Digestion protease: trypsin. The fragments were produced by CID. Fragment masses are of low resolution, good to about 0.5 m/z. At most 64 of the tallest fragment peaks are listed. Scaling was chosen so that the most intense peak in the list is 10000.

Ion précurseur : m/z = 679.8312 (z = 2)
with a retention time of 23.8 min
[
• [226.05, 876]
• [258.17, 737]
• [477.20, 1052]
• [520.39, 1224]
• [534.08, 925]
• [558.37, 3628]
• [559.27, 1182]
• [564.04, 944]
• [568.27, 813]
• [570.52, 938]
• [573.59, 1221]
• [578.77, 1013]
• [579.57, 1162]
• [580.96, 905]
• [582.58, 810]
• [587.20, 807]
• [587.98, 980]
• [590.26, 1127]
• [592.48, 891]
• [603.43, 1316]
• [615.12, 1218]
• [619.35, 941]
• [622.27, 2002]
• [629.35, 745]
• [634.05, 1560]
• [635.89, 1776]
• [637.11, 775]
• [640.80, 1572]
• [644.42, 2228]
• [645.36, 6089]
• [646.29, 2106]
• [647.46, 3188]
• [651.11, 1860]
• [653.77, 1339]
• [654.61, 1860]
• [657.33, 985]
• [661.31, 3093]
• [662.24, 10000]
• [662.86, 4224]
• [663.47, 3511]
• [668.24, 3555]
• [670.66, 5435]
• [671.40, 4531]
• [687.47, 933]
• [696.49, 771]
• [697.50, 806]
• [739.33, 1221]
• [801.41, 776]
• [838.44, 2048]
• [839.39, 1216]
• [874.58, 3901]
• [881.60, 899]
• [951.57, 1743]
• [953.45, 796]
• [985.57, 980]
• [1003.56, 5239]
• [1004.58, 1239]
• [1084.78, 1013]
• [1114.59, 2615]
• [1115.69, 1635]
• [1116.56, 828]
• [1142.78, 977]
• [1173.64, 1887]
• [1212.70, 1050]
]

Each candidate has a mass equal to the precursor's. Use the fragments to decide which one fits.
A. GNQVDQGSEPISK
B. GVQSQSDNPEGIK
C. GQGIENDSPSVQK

Option C. Matching b and y ions: 3 for A, 4 for B and 12 for C.

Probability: 0.99
Peak labels:
- y6, 645.36
- prec-H2O^2+, 670.66
- y9, 1003.56
- y8, 874.58
- y5, 558.37
- y6 M+1, 646.29
- y11, 1173.64
- y9 M+1, 1004.58
- y5 M+1, 559.27
- b12, 1212.70
- b10, 985.57
- b3-NH3, 226.05
- y10, 1116.56
- b8, 801.41
- b7-H2O, 696.49
- y2-NH3, 258.17